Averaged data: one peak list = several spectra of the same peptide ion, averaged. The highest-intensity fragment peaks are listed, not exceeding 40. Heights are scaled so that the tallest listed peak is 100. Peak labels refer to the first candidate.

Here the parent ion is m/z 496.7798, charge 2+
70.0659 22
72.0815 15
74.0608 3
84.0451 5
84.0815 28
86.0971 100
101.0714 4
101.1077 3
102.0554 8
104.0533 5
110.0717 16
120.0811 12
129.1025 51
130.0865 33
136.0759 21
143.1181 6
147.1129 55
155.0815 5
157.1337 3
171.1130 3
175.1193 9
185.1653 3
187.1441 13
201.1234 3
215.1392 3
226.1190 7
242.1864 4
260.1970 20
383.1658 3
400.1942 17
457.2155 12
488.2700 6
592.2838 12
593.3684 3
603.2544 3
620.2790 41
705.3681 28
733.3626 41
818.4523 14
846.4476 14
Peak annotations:
147.11	y1 +K
260.20	y2 +L
593.37	y5 +GYL
400.19	b4
457.22	b5 +G
620.28	b6 +Y
733.36	b7 +L
846.45	b8 +L
129.10	y1-H2O
130.09	y1-NH3
242.19	y2-H2O
383.17	b4-NH3
603.25	b6-NH3
592.28	a6
705.37	a7
818.45	a8
488.27	p-NH3^2
84.08	imm K-NH3
86.10	imm L/I
101.11	imm K
136.08	imm Y
Peptide call: RGADGYLLK
P(correct): 0.99
Modifications: none | Elemental formula: C44H73N13O13 | Explained intensity: 78% | Cleavages seen: 5 of 8 | From protein: Nitrate/nitrite response regulator protein NarL (narL, P0AF28) | Protein's organism: Escherichia coli | Residues whose order the peaks leave open: R1-D4

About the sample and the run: Source organism: Escherichia coli. The peptide ions were fragmented by HCD.